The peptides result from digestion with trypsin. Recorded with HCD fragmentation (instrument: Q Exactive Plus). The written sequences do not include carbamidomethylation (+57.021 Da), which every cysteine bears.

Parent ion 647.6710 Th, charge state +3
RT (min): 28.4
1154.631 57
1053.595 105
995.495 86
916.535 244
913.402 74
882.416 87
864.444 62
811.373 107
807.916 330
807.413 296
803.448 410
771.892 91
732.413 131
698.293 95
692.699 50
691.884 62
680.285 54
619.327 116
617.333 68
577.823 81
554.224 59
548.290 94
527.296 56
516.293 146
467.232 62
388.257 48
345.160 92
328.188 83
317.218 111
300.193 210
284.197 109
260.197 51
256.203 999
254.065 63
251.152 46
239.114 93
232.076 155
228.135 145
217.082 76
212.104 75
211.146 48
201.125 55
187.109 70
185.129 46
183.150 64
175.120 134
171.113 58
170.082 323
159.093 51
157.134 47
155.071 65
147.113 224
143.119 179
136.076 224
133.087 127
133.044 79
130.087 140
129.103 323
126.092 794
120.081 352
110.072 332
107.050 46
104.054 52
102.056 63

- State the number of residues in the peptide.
  Residue count: 17.

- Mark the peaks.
  147.113	y1
260.197	y2
317.218	y3
388.257	y4
548.290	y5
619.327	y6
732.413	y7
803.448	y8
916.535	y9
1053.595	y10
527.296	y10(2+)
1154.631	y11
577.823	y11(2+)
691.884	y13(2+)
771.892	y14(2+)
807.413	y15(2+)
328.188	b2
129.103	y1-H2O
130.087	y1-NH3
187.109	a1
300.193	a2
345.160	internal-IAC
467.232	internal-LDTH
110.072	Imm-H
133.044	Imm-C(cam)
807.916	y15(2+)+i

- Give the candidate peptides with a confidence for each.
  K(mal)IACLDTHIALACAGLK
ID confidence: near certain
Could also be: none found

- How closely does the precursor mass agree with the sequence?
  Calculated m/z 647.6693 implies an error of +2.7 ppm.

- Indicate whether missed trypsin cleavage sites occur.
  None were missed.

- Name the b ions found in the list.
  b2.

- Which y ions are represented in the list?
  y1, y2, y3, y4, y5, y6, y7, y8, y9, y10, y11, y13, y14 and y15.